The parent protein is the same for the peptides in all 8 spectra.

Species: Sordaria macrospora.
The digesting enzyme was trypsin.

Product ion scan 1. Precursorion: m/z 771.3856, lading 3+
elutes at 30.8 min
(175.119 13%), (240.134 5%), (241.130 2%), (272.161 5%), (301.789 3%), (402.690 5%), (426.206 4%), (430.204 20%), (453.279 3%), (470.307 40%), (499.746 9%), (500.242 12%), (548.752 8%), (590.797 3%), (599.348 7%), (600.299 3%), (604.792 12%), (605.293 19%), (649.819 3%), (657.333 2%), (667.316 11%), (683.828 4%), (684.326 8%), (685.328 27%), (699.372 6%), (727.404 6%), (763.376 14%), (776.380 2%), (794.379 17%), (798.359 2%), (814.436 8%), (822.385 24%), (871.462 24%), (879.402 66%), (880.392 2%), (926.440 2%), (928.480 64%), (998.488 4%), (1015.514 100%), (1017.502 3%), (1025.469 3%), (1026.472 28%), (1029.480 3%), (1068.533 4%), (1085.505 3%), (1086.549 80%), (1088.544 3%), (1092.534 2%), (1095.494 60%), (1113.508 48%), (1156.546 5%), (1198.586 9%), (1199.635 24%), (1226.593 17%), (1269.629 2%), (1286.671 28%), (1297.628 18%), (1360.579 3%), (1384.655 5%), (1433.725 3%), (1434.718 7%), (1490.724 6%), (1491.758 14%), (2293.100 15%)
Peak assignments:
y1: 175.119
y4: 470.307
y5: 599.348
y6: 727.404
y7: 814.436
y8: 871.462
y9: 928.480
y10: 1015.514
y11: 1086.549
y12: 1199.635
y13: 1286.671
y14: 1433.725
b4: 430.204
b7: 685.328
b8: 822.385
b9: 879.402
b10: 1026.472
b11: 1113.508
b12: 1226.593
b13: 1297.628
b14: 1384.655
y4-NH3: 453.279
y10-NH3: 998.488
y10-NH3²⁺: 499.746
y11-H2O: 1068.533
y13-NH3: 1269.629
b2-NH3: 241.130
b7-H2O: 667.316
b8-H2O²⁺: 402.690
b11-H2O: 1095.494
b12-H2O²⁺: 604.792
b12-NH3²⁺: 605.293
b14-H2O²⁺: 683.828
b14-NH3²⁺: 684.326
a7: 657.333
a11: 1085.505
a12: 1198.586
internal SLA: 272.161
Interpretation: TRGDAPSHGFSLASGGSQEPVVR
Certainty: 99%
Also possible: none in contention

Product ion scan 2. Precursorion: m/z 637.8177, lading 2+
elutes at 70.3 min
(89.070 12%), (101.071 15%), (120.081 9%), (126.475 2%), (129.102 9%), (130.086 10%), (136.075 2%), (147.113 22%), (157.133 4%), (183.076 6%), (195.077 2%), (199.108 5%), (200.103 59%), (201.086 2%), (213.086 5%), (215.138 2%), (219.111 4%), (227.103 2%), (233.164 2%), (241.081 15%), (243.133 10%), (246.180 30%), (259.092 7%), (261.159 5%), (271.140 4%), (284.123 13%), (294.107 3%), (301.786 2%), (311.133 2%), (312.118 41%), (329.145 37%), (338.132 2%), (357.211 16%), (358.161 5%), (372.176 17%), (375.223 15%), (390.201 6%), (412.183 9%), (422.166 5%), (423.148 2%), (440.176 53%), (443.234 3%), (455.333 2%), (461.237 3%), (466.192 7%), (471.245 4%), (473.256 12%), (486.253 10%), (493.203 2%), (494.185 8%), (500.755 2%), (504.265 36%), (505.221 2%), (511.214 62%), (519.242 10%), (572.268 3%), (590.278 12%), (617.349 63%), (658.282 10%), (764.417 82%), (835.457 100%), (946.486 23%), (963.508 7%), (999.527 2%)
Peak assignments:
y1: 147.113
y2: 246.180
y3: 375.223
y4: 504.265
y5: 617.349
y6: 764.417
y7: 835.457
y8: 963.508
b2: 241.081
b3: 312.118
b4: 440.176
b5: 511.214
b6: 658.282
y1-H2O: 129.102
y1-NH3: 130.086
y3-H2O: 357.211
y4-H2O: 486.253
y8-NH3: 946.486
y8-H2O²⁺: 473.256
b3-H2O: 294.107
b4-H2O: 422.166
b4-NH3: 423.148
b5-H2O: 493.203
b5-NH3: 494.185
a2: 213.086
a3: 284.123
a4: 412.183
internal EA-H2O: 183.076
internal AQ: 200.103
internal EA: 201.086
internal LE-CO: 215.138
internal AF: 219.111
internal FL-CO: 233.164
internal LE: 243.133
internal EE: 259.092
internal FL: 261.159
internal AQA: 271.140
internal EAQ-H2O: 311.133
internal EAQ: 329.145
internal EEV: 358.161
internal LEE: 372.176
internal FLE: 390.201
internal AFLE: 461.237
internal LEEV: 471.245
internal FLEE: 519.242
Imm-Q: 101.071
Imm-F: 120.081
Interpretation: (pyro)-QEAQAFLEEVK
Certainty: 99%
Also possible: none in contention

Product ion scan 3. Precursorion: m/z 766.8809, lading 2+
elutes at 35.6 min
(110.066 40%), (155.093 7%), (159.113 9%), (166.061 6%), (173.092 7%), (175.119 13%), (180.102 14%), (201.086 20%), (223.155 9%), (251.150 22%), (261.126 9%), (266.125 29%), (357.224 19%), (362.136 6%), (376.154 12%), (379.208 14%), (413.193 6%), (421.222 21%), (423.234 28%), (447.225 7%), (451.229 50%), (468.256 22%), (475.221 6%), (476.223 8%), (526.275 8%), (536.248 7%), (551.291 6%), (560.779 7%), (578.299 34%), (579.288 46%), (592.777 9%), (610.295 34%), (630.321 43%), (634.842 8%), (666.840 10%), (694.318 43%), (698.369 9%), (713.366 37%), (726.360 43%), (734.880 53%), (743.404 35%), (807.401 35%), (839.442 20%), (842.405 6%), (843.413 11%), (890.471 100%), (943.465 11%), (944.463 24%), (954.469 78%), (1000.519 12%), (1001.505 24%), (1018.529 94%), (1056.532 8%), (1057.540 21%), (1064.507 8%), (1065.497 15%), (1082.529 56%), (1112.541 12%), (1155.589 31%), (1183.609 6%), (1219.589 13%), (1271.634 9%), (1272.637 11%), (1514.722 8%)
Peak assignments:
y1: 175.119
y3: 421.222
y4: 536.248
y6: 694.318
y7: 807.401
y8: 954.469
y9: 1082.529
y10: 1219.589
y10²⁺: 610.295
y11²⁺: 666.840
b2: 201.086
b4: 451.229
b5: 579.288
b6: 726.360
b7: 839.442
b10: 1112.541
y3-CH4SO: 357.224
y6-CH4SO: 630.321
y7-CH4SO: 743.404
y8-CH4SO: 890.471
y9-CH4SO: 1018.529
y9-NH3: 1065.497
y10-CH4SO: 1155.589
y10-CH4SO²⁺: 578.299
y11-CH4SO²⁺: 634.842
a2: 173.092
a4: 423.234
a5: 551.291
p-CH4SO²⁺: 734.880
internal DVM(ox): 362.136
internal IHQ: 379.208
internal HQF: 413.193
internal IHQF: 526.275
Interpretation: AEIHQFLGTDVM(ox)R
Certainty: 99%
Also possible: none in contention
Likely also present: IM(ox)DVLTEPGQQAGR/2 at m/z 765.88, with b2 261.126, b3 376.154, b4 475.221, y7 713.366, y8 842.405, y9 943.465

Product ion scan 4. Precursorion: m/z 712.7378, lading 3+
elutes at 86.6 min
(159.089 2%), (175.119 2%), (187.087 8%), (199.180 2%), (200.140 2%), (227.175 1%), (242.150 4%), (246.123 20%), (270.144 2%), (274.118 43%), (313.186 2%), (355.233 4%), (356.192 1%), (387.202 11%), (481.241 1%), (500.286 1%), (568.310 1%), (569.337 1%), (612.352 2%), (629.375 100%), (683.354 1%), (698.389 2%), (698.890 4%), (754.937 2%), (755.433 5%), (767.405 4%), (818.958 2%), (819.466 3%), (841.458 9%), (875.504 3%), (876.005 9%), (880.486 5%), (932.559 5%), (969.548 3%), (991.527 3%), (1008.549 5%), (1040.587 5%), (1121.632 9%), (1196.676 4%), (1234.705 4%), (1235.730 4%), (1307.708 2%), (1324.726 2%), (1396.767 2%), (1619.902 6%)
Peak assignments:
y1: 175.119
y5: 629.375
y7: 841.458
y8: 969.548
y9: 1040.587
y11: 1196.676
y12: 1324.726
y13²⁺: 698.389
y14²⁺: 754.937
y15²⁺: 818.958
y16²⁺: 875.504
b2: 274.118
b3: 387.202
b4: 500.286
y5-NH3: 612.352
y12-NH3: 1307.708
y15-NH3: 1619.902
a2: 246.123
internal IL-CO: 199.180
internal AK: 200.140
internal IL: 227.175
internal LQ: 242.150
internal QLA: 313.186
internal ILQ: 355.233
internal AQGV: 356.192
Imm-W: 159.089
Interpretation: SWILQLAQGVAKPDPPFLR
Certainty: 99%
Also possible: none in contention

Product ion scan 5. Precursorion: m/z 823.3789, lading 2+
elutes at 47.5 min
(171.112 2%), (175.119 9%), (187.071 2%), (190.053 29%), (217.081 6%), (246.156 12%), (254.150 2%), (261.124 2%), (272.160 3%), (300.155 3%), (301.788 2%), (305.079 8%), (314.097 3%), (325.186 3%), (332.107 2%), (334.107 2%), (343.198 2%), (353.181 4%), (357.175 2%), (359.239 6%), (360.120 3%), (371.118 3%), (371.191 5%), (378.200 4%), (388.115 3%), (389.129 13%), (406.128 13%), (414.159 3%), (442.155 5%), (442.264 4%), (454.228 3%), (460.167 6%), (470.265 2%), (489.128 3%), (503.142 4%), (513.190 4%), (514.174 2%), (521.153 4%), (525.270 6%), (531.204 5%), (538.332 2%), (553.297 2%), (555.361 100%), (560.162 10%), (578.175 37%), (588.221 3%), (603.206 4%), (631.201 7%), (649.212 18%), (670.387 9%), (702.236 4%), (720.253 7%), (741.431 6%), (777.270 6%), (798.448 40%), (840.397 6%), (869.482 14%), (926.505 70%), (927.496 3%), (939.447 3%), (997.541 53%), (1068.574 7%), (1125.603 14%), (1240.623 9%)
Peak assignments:
y1: 175.119
y2: 246.156
y3: 359.239
y5: 555.361
y6: 670.387
y7: 741.431
y8: 798.448
y9: 869.482
y10: 926.505
y11: 997.541
y12: 1068.574
y13: 1125.603
y14: 1240.623
b1: 190.053
b2: 305.079
b3: 406.128
b4: 521.153
b5: 578.175
b6: 649.212
b7: 720.253
b8: 777.270
y5-NH3: 538.332
b3-H2O: 388.115
b4-H2O: 503.142
b5-CH4SO: 514.174
b5-H2O: 560.162
b6-H2O: 631.201
b7-H2O: 702.236
internal AD: 187.071
internal DT: 217.081
internal DTD-H2O: 314.097
internal DTD: 332.107
internal DTDG: 389.129
Interpretation: (ac)-M(ox)DTDGAAGAGADPVIAR
Certainty: 99%
Also possible: none in contention

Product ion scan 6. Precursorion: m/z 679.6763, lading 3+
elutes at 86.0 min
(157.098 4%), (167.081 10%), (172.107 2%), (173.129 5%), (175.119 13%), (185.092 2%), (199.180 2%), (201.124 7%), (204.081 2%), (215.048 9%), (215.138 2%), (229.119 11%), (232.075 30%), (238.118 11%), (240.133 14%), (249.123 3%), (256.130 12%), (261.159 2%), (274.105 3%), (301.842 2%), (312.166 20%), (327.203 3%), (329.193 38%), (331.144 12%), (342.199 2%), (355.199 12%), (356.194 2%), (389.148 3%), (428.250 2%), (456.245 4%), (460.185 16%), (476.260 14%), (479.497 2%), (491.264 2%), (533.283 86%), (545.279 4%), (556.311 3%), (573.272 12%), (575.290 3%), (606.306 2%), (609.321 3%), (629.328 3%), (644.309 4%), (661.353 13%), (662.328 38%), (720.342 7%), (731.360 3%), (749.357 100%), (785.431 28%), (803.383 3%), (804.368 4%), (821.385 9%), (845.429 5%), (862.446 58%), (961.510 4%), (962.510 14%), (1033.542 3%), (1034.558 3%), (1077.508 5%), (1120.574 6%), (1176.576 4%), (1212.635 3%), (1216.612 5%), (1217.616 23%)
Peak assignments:
y1: 175.119
y3: 329.193
y4: 476.260
y5: 533.283
y6: 662.328
y7: 749.357
y8: 862.446
y9: 961.510
b2: 232.075
b3: 331.144
b4: 460.185
b5: 573.272
b6: 720.342
b7: 821.385
y3-NH3: 312.166
y6-H2O: 644.309
b7-H2O: 803.383
a2: 204.081
a5: 545.279
internal PS-CO: 157.098
internal PS-H2O: 167.081
internal LS-CO: 173.129
internal PS: 185.092
internal LS: 201.124
internal VE: 229.119
internal PSA-H2O: 238.118
internal FT: 249.123
internal PSA: 256.130
internal IF: 261.159
internal SEG: 274.105
internal PSAV: 355.199
internal C(cam)VE: 389.148
Interpretation: AC(cam)VEIFTPSAVLSEGFPGR
Certainty: 99%
Also possible: none in contention

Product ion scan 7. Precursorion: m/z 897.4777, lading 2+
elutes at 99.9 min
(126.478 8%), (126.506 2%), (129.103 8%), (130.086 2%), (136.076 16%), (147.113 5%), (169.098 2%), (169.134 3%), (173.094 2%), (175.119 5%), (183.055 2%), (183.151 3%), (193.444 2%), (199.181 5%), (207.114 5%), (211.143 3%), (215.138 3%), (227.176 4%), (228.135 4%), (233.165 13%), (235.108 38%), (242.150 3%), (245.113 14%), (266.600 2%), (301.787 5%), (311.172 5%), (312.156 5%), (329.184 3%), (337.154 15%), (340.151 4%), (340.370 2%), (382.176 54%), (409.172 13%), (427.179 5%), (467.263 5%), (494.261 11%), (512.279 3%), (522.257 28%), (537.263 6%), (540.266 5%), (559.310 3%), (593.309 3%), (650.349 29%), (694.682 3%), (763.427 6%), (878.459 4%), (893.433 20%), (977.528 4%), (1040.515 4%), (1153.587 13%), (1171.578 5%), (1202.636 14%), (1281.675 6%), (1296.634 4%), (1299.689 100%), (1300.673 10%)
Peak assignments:
y1: 147.113
y5: 650.349
y6: 763.427
y7: 878.459
y8: 977.528
y10: 1202.636
y11: 1299.689
b2: 235.108
b3: 382.176
y1-H2O: 129.103
y1-NH3: 130.086
y10-NH3²⁺: 593.309
y11-H2O: 1281.675
a2: 207.114
internal IP-CO: 183.151
internal IP: 211.143
internal QV: 228.135
internal IQ: 242.150
internal PPQVD: 537.263
Imm-Y: 136.076
Interpretation: YAFIPPQVDIQDFLK
Certainty: 99%
Also possible: none in contention

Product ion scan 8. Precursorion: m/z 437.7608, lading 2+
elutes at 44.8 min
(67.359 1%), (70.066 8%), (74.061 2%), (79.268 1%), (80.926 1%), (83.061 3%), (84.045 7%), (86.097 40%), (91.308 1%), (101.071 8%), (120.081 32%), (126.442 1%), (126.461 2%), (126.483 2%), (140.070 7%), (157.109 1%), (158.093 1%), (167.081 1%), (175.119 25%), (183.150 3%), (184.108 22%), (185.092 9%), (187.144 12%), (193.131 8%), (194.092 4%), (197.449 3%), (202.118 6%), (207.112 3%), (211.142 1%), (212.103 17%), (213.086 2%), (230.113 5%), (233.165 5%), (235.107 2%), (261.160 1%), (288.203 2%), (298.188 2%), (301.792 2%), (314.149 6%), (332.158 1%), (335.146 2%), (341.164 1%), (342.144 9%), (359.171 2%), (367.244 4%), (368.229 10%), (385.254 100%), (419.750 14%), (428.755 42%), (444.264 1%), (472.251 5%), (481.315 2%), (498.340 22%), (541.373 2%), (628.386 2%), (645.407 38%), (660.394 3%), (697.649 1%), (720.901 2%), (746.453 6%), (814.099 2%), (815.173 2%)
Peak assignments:
y1: 175.119
y2: 288.203
y3: 385.254
y4: 498.340
y5: 645.407
y6: 746.453
b2: 230.113
y1-H2O: 157.109
y1-NH3: 158.093
y3-H2O: 367.244
y3-NH3: 368.229
y4-NH3: 481.315
y5-NH3: 628.386
b2-H2O: 212.103
b2-NH3: 213.086
b3-H2O: 359.171
b4-H2O: 472.251
a1: 101.071
a2: 202.118
p-H2O²⁺: 428.755
internal LP-CO: 183.150
internal LP: 211.142
internal FL-CO: 233.165
internal FL: 261.160
Imm-P: 70.066
Imm-T: 74.061
Imm-Q-NH3: 84.045
Imm-L/I: 86.097
Imm-F: 120.081
Interpretation: QTFLPLR
Certainty: 99%
Also possible: none in contention

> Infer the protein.
Importin N-terminal domain-containing protein (SMACR_03497, A0A8S8ZF36).

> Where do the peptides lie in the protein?
MDTDGAAGAGADPVIAR (1-17), QEAQAFLEEVK (36-46), TRGDAPSHGFSLASGGSQEPVVR (47-69), SWILQLAQGVAKPDPPFLR (97-115), ACVEIFTPSAVLSEGFPGR (186-204), YAFIPPQVDIQDFLK (360-374), QTFLPLR (762-768), AEIHQFLGTDVMR (1108-1120).

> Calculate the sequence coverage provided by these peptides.
124/1275 residues (10%).